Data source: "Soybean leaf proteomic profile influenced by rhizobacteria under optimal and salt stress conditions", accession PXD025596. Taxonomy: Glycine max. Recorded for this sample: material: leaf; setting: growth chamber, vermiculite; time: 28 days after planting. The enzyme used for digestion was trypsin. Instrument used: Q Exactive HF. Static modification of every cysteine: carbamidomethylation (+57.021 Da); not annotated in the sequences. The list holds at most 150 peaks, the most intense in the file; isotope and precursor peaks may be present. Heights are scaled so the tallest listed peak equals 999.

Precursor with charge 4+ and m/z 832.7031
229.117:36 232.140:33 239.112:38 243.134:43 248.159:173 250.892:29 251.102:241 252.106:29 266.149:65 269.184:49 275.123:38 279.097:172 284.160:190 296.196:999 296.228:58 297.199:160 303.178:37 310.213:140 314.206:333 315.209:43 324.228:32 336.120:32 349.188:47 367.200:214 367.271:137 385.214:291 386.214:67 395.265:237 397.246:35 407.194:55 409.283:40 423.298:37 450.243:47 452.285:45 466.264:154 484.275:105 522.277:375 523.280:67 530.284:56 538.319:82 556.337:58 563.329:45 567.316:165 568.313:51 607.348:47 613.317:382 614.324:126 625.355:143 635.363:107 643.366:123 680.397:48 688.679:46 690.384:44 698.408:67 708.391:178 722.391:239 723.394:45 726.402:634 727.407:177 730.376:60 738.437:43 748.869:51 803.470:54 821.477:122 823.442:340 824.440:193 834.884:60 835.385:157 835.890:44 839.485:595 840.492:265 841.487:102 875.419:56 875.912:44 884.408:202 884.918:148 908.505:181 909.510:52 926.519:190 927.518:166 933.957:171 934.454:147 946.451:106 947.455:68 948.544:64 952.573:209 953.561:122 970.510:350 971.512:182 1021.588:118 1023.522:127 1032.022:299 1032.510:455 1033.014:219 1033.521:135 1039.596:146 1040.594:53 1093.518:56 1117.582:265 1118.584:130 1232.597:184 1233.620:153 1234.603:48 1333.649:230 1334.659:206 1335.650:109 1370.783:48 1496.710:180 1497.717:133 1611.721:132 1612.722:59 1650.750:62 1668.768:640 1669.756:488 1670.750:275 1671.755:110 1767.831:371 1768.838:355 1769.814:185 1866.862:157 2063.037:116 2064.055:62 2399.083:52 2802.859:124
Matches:
1. SLLPVSTVELLLPVVVGDYTDFFTSLHHTK (prob. 99%)
Mods: none
Formula: C156H243N35O45
Error: +0.9 ppm
Cleavages seen: 20 of 29
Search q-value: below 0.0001
Protein match: Fumarylacetoacetase (LOC100812790, I1MFN0)
Position in protein: 111-140
Protein's organism: Glycine max
Observed mass: 3326.783 Da
Residues whose order the peaks leave open: S1-L3, P4-T7, V8-E9, P13-V14, T29-K30
Explained peaks:
  229.117 int(VE)
  239.112 int(HT)
  243.134 int(EL)
  248.159 y2
  251.102 int(DY-CO)
  252.106 int(DY-CO) isotope
  266.149 int(PVS-H2O)
  275.123 int(HH)
  279.097 int(DY)
  284.160 int(PVS)
  296.196 b3-H2O
  297.199 b3-H2O isotope
  310.213 int(LPV)
  314.206 b3
  315.209 b3 isotope
  324.228 int(LLP)
  336.120 int(GDY)
  385.214 y3
  386.214 y3 isotope
  395.265 int(PVVV)
  397.246 int(LPVS)
  409.283 int(LPVV)
  423.298 int(LLPV)
  452.285 int(PVVVG)
  484.275 int(PVSTV)
  522.277 y4
  523.280 y4 isotope
  567.316 int(PVVVGD)
  613.317 int(PVSTVE)
  614.324 int(PVSTVE) isotope
  635.363 y5
  680.397 b7-H2O
  698.408 b7
  722.391 y6
  723.394 y6 isotope
  748.869 y12^2
  823.442 y7
  824.440 y7 isotope
  834.884 y14^2
  875.419 y15-H2O^2
  884.408 y15^2
  884.918 y15^2 isotope
  908.505 b9-H2O
  909.510 b9-H2O isotope
  926.519 b9
  927.518 b9 isotope
  933.957 y16^2
  934.454 y16^2 isotope
  970.510 y8
  971.512 y8 isotope
  1021.588 b10-H2O
  1023.522 y18-NH3^2
  1032.022 y18^2
  1039.596 b10
  1040.594 b10 isotope
  1117.582 y9
  1118.584 y9 isotope
  1232.597 y10
  1333.649 y11
  1334.659 y11 isotope
  1496.710 y12
  1497.717 y12 isotope
  1611.721 y13
  1612.722 y13 isotope
  1650.750 y14-H2O
  1668.768 y14
  1767.831 y15
  1768.838 y15 isotope
  1866.862 y16
  2063.037 y18
  2064.055 y18 isotope